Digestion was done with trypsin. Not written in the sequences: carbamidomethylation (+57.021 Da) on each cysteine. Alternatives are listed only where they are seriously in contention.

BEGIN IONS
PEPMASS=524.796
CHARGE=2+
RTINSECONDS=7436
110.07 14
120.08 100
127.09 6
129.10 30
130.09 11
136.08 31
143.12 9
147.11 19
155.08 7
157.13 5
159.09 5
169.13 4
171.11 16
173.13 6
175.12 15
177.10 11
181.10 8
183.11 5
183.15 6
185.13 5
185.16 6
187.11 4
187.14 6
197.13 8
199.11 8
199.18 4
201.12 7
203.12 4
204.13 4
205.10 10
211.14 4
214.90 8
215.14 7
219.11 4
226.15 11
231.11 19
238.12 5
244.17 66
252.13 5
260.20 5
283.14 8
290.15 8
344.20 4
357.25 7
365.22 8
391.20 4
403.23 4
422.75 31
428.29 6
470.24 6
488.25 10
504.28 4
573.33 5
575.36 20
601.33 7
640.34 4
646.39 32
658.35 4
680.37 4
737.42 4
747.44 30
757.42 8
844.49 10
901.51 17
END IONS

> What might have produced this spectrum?
FGPTAFALPK 0.99

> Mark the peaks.
120.08 (Imm-F) | 127.09 (internal GP-28) | 129.10 (y1-18) | 130.09 (y1-17) | 147.11 (y1) | 155.08 (internal GP) | 157.13 (internal AL-28) | 171.11 (internal PT-28) | 177.10 (a2) | 181.10 (internal PT-18) | 183.15 (internal LP-28) | 185.13 (internal AL) | 199.11 (internal PT) | 205.10 (b2) | 211.14 (internal LP) | 219.11 (internal AF) | 226.15 (y2-18) | 244.17 (y2) | 290.15 (internal AFA) | 357.25 (y3) | 365.22 (y7-18^2) | 391.20 (internal TAFA) | 403.23 (internal AFAL) | 422.75 (y8^2) | 428.29 (y4) | 488.25 (internal PTAFA) | 575.36 (y5) | 601.33 (internal PTAFAL) | 646.39 (y6) | 747.44 (y7) | 844.49 (y8) | 901.51 (y9)